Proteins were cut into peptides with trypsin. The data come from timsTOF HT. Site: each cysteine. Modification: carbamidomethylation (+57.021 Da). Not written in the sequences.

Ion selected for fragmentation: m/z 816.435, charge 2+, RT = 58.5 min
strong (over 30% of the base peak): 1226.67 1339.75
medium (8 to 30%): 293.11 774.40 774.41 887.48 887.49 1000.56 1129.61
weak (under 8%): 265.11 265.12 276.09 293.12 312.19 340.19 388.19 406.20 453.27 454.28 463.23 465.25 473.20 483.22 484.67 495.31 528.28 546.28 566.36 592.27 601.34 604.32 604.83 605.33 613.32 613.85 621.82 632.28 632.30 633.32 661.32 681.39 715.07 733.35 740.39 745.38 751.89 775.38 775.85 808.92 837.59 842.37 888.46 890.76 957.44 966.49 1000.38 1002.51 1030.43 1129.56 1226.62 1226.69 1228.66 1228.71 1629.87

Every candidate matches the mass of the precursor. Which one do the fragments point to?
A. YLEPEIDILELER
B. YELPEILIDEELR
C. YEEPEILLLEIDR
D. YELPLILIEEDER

B. Series b and y, matched ions: 8 for A, 12 for B, 2 for C and 5 for D.

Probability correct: 0.99
Fragment matches: a(2) at 265.12 | b(2) at 293.11 | int ELP at 340.19 | b(3)-H2O at 388.19 | b(3) at 406.20 | y(4)-H2O at 528.28 | y(4) at 546.28 | int PEILI at 566.36 | y(10)-H2O++ at 604.83 | y(10)-NH3++ at 605.33 | b(5) at 632.30 | y(5) at 661.32 | b(6) at 745.38 | y(6) at 774.40 | y(7) at 887.48 | y(8) at 1000.56 | y(9) at 1129.61 | y(10) at 1226.67 | y(11) at 1339.75